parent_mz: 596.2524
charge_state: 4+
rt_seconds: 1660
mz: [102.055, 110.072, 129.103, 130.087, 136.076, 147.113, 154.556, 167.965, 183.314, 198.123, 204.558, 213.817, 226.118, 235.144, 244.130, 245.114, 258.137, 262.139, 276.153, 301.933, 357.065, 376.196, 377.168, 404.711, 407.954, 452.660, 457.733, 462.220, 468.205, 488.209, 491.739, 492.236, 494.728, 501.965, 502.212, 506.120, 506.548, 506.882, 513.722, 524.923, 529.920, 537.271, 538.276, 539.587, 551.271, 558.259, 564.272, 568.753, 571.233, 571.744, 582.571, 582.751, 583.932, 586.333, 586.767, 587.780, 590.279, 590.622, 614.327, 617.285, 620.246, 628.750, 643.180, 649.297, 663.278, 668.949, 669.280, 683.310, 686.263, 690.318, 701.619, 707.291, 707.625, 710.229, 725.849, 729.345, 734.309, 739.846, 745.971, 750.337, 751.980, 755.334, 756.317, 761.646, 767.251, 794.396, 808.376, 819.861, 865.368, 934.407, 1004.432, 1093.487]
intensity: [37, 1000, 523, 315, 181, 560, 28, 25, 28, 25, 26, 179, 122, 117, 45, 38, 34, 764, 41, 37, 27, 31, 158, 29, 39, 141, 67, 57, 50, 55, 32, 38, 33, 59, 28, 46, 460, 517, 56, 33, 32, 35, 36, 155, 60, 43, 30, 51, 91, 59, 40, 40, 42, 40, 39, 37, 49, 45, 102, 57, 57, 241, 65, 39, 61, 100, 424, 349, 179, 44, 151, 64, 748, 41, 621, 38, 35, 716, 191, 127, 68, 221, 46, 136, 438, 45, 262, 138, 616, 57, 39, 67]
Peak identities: y1 +K (147.113); y2 +D (262.139); y3 +D (377.168); y6 +DCD (710.229); y7 +G (767.251); y8^2+ +H (452.660); y13^3+ (468.205); y14^3+ +D (506.548); y18^3+ (668.949); y18^4+ (501.965); y19^3+ +D (707.291); y20^3+ +Y (761.646); b6 (750.337); b7 +D (865.368); b9^2+ +DR (568.753); b12^2+ +TAG (683.310); b13^2+ +I (739.846); b14^2+ +H (808.376); b15^3+ +G (558.259); b18^3+ +DCD (669.280); b19^3+ +D (707.625); b20^3+ +D (745.971); y1-H2O (129.103); y1-NH3 (130.087); y2-H2O (244.130); y2-NH3 (245.114); a2 (235.144); internal-DTRD (488.209); immonium H (110.072); immonium Y (136.076); y18^4+ isotope (502.212); y14^3+ isotope (506.882)
Sequence: VYDTRDDDRTAGIHGDCDDDK
Estimated confidence: 0.99
Alternative assignments: none in contention
PTMs: none | Elemental formula: C94H144N30O41S | Monoisotopic mass: 2380.9826 Da | Mass error: -0.9 ppm | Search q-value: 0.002 | Neutral mass: 2380.980 Da

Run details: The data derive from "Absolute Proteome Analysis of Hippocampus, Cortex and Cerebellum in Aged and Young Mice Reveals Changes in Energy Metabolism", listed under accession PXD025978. The specimen is from Mus musculus. The sample: strain: C57BL/10J; extract: SDS lysate, MED FASP LysC and trypsin digest. Digestion enzyme: trypsin. Fragment spectra were generated by HCD and measured on Q Exactive HF.